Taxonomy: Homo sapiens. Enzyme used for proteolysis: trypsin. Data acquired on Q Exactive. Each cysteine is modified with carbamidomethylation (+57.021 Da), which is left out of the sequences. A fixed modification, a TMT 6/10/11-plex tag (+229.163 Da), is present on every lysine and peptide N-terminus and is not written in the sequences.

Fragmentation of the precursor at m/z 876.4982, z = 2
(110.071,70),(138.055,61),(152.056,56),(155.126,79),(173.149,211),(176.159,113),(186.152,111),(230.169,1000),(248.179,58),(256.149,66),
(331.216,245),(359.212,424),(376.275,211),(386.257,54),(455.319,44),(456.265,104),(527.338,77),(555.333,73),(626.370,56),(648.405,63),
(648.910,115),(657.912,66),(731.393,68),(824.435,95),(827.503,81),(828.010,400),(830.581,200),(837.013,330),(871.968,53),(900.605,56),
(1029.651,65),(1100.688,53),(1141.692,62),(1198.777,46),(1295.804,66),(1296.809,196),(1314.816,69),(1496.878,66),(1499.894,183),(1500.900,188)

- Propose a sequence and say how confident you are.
  1) EPVAES[Phospho]PKK (prob. 99%)

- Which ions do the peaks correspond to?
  {"230.169": "tag ion", "331.216": "a1", "359.212": "b1", "376.275": "y1", "456.265": "b2", "527.338": "a3", "555.333": "b3", "626.370": "b4", "648.405": "y8-H3PO4²⁺", "824.435": "b6-H3PO4", "827.503": "prec-H3PO4²⁺", "830.581": "y3", "1295.804": "y8-H3PO4"}